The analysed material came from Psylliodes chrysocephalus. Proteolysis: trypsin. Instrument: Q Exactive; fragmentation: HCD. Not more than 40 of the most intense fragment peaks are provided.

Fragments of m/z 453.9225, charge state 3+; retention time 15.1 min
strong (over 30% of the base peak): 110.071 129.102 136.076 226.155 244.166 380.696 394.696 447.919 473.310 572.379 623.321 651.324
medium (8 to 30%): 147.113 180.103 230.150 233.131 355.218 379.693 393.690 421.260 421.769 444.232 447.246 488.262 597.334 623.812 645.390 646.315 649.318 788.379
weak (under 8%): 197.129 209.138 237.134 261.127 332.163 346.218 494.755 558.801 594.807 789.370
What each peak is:
147.113: y1 +K
244.166: y2 +P
473.310: y4 +TK
572.379: y5 +V
355.218: y6 2+ +H
488.262: b4
651.324: b5 +Y
788.379: b6 +H
394.696: b6 2+
444.232: b7 2+ +V
494.755: b8 2+ +T
558.801: b9 2+ +K
129.102: y1-H2O
226.155: y2-H2O
346.218: y6-H2O 2+
447.919: parent-H2O 3+
209.138: HV-CO internal
230.150: TK internal
237.134: HV internal
332.163: PAY internal
110.071: imm H
136.076: imm Y
Proposed sequence: YRPAYHVTKPK
Reliability: confident
Modified residues: none | Formula: C64H98N18O15 | Precursor error: -0.2 ppm | Bonds covered: 7 of 10 | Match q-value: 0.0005 | Protein: Myofilin (PSYICH_LOCUS15409, A0A9P0D7X3) | Protein positions: 111-121 | Organism: Psylliodes chrysocephalus | Precursor neutral mass: 1358.746 Da